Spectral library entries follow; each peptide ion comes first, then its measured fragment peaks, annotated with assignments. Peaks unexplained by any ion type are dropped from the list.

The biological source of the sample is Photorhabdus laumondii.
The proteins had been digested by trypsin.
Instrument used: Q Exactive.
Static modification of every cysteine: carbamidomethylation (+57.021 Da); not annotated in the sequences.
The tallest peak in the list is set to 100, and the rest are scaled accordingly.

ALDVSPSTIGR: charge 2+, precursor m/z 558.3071
```
• 86.097:46 "imm(L/I)"
• 143.118:8 "internal IG-CO"
• 157.097:2 "internal SP-CO"
• 157.134:90 "a2"
• 169.097:2 "internal VS-H2O"
• 171.113:4 "internal IG"
• 175.119:7 "y1"
• 185.093:2 "internal SP"
• 185.129:48 "b2"
• 187.108:25 "internal VS"
• 215.102:7 "internal DV"
• 215.138:3 "internal TI"
• 229.119:8 "internal LD"
• 232.141:5 "y2"
• 272.161:2 "a3"
• 284.125:4 "internal DVS-H2O"
• 286.141:2 "internal PST"
• 300.156:83 "b3"
• 302.135:8 "internal DVS"
• 315.683:12 "y6²⁺"
• 328.191:2 "internal LDV"
• 345.225:3 "y3"
• 350.194:3 "y7-H2O²⁺"
• 359.199:5 "y7²⁺"
• 371.230:14 "a4"
• 373.171:4 "internal SPST"
• 399.224:6 "b4"
• 446.273:3 "y4"
• 458.259:2 "a5"
• 468.245:3 "b5-H2O"
• 486.257:7 "b5"
• 533.307:6 "y5"
• 612.348:2 "y6-H2O"
• 613.334:3 "y6-NH3"
• 630.358:92 "y6"
• 699.379:3 "y7-H2O"
• 700.365:3 "y7-NH3"
• 717.389:100 "y7"
• 816.459:31 "y8"
• 913.472:3 "y9-H2O"
• 931.485:72 "y9"
```
Probability correct: 99%

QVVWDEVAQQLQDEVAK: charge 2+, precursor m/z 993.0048
```
• 147.113:47 "y1"
• 159.092:43 "imm(W)"
• 200.140:95 "a2"
• 210.124:23 "b2-H2O"
• 218.150:30 "y2"
• 228.135:100 "b2"
• 309.192:29 "b3-H2O"
• 327.203:74 "b3"
• 401.180:24 "internal VWD"
• 431.157:29 "internal WDE"
• 530.227:23 "internal VWDE"
• 689.343:30 "y6"
• 802.433:41 "y7"
• 930.489:30 "y8"
• 984.008:34 "precursor-H2O²⁺"
• 984.509:51 "precursor-H2O²⁺ iso1"
• 1058.549:33 "y9"
• 1129.589:97 "y10"
• 1228.659:41 "y11"
• 1357.695:28 "y12"
• 1472.731:46 "y13"
• 1658.813:50 "y14"
• 1757.884:25 "y15"
• 1758.885:44 "y15 iso1"
```
Probability correct: 99%

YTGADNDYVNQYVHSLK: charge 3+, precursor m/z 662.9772
```
• 147.113:27 "y1"
• 159.077:10 "internal TG"
• 202.086:15 "internal DN-CO"
• 225.098:7 "internal HS"
• 230.079:14 "internal DN"
• 237.124:100 "a2"
• 244.094:7 "internal GAD"
• 247.108:12 "b2-H2O"
• 260.197:9 "y2"
• 265.119:33 "b2"
• 304.130:14 "b3-H2O"
• 345.104:15 "internal DND"
• 347.229:28 "y3"
• 393.137:6 "internal NDY"
• 466.279:9 "y4-H2O"
• 484.289:47 "y4"
• 583.359:21 "y5"
• 719.266:10 "b7-H2O"
• 737.273:13 "b7"
• 740.373:11 "y12²⁺"
• 746.422:30 "y6"
• 789.369:8 "y13-NH3²⁺"
• 797.881:10 "y13²⁺"
• 833.404:6 "y14²⁺"
• 853.396:12 "y15-NH3²⁺"
• 857.459:7 "y7-NH3"
• 861.909:28 "y15²⁺"
• 874.481:16 "y7"
• 903.922:7 "y16-NH3²⁺"
• 912.433:13 "y16²⁺"
• 971.500:13 "y8-NH3"
• 988.522:72 "y8"
• 1087.590:39 "y9"
• 1250.656:16 "y10"
• 1365.682:9 "y11"
```
Probability correct: 99%

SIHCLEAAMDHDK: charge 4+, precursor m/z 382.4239
```
• 110.072:83 "imm(H)"
• 129.102:12 "y1-H2O"
• 130.087:13 "y1-NH3"
• 133.043:21 "imm(C(cam))"
• 147.113:19 "y1"
• 173.129:93 "a2"
• 262.140:28 "y2"
• 323.137:35 "y5²⁺"
• 338.183:100 "b3"
• 358.656:40 "y6²⁺"
• 368.121:22 "internal DHD"
• 384.135:14 "internal MDH"
• 394.173:23 "y7²⁺"
• 399.199:61 "y3"
• 411.181:23 "internal IHC"
• 449.690:22 "y8-H2O²⁺"
• 470.220:12 "a4"
• 496.216:11 "y4-H2O"
• 498.214:29 "b4"
• 499.157:12 "internal MDHD"
• 514.226:72 "y4"
• 540.223:16 "internal HCLE"
• 627.256:21 "y5-H2O"
• 645.267:82 "y5"
• 716.304:50 "y6"
• 787.340:12 "y7"
```
Probability correct: 99%

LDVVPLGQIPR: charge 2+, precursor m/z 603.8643
```
• 84.045:2 "imm(Q-NH3)"
• 86.097:34 "imm(L/I)"
• 101.072:2 "imm(Q)"
• 169.134:5 "internal VP-CO"
• 171.149:5 "internal VV-CO"
• 175.119:4 "y1"
• 183.149:6 "internal PL-CO"
• 187.108:2 "internal DV-CO"
• 197.128:2 "internal VP"
• 199.144:2 "internal VV"
• 201.124:4 "a2"
• 211.144:3 "internal PL"
• 215.103:3 "internal DV"
• 229.119:24 "b2"
• 255.145:2 "y2-NH3"
• 272.172:5 "y2"
• 300.192:6 "a3"
• 314.172:3 "internal DVV"
• 328.187:52 "b3"
• 385.256:1 "y3"
• 390.740:23 "y7²⁺"
• 396.225:2 "internal PLGQ"
• 399.260:5 "a4"
• 427.257:3 "b4"
• 440.275:3 "y8²⁺"
• 509.310:3 "internal PLGQI"
• 570.337:10 "y5"
• 683.421:5 "y6"
• 780.473:100 "y7"
• 879.544:7 "y8"
• 978.617:2 "y9"
• 1093.643:1 "y10"
```
Probability correct: 99%

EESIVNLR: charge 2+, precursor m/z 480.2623
```
• 72.082:43 "imm(V)"
• 84.045:14 "imm(E-H2O)"
• 86.097:100 "imm(L/I)"
• 102.056:24 "a1"
• 173.129:36 "internal SI-CO"
• 175.119:21 "y1"
• 183.113:6 "internal SI-H2O"
• 201.123:19 "internal SI"
• 231.098:28 "a2"
• 241.082:16 "b2-H2O"
• 259.093:11 "b2"
• 288.203:8 "y2"
• 328.114:12 "b3-H2O"
• 385.220:5 "y3-NH3"
• 402.247:39 "y3"
• 441.198:4 "b4-H2O"
• 484.291:3 "y4-NH3"
• 501.315:89 "y4"
• 614.398:14 "y5"
• 701.431:47 "y6"
• 830.472:3 "y7"
```
Probability correct: 99%